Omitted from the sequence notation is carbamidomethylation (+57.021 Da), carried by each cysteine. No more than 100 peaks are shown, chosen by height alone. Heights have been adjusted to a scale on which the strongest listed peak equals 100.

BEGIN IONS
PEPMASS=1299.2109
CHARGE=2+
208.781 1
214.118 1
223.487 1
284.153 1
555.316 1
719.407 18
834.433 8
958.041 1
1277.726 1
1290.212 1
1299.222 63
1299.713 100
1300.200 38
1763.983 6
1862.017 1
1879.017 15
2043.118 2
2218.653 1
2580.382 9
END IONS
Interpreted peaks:
719.407	y7+
834.433	y8+
2043.118	y19+
214.118	b2+
555.316	b5+
1763.983	b16+
1879.017	b17+
1862.017	b17-NH3+
1290.212	parent-H2O++
Shortlist: {"NVVLEEPIRIITSLADDGTSLVSR": "uncertain"}
Observed mass: 2596.407 Da

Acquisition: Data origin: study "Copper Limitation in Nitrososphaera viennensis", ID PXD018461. Derived from Nitrososphaera viennensis EN76. Sample conditions: strain: EN76; material: cells; treatment: copper limitation (TETA chelator); time: 13 days; extract: TRIzol protein extract. Peptides were produced with trypsin as the protease. The experiment used Q Exactive Plus as its mass spectrometer. Where isotope peaks gave a fragment's charge, it was converted to its singly charged m/z.